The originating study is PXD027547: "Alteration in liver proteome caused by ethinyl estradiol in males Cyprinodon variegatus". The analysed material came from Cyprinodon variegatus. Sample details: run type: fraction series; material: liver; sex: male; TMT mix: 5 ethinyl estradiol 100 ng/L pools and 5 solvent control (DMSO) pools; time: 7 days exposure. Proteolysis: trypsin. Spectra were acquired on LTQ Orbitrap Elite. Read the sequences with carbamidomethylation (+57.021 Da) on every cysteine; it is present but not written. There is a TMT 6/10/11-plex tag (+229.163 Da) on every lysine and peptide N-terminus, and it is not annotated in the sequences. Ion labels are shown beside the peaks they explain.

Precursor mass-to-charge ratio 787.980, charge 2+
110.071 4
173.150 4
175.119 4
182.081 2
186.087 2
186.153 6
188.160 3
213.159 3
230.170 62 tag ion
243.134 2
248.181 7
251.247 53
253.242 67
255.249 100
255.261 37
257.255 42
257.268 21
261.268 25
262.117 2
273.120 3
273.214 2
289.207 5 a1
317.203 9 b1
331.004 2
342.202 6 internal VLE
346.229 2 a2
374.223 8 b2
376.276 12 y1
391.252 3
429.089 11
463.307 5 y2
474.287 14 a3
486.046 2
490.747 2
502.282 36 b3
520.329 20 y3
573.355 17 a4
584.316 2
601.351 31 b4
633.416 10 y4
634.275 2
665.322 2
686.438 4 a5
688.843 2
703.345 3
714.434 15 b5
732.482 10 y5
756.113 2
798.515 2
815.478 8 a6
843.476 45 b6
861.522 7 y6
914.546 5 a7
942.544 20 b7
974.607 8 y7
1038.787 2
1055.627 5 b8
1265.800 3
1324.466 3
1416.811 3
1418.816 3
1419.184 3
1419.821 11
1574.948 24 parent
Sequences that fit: {"SGQVLEVIGSK": "99%"}
Monoisotopic mass: 1573.9445 Da; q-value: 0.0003; Taxon: Cyprinodon variegatus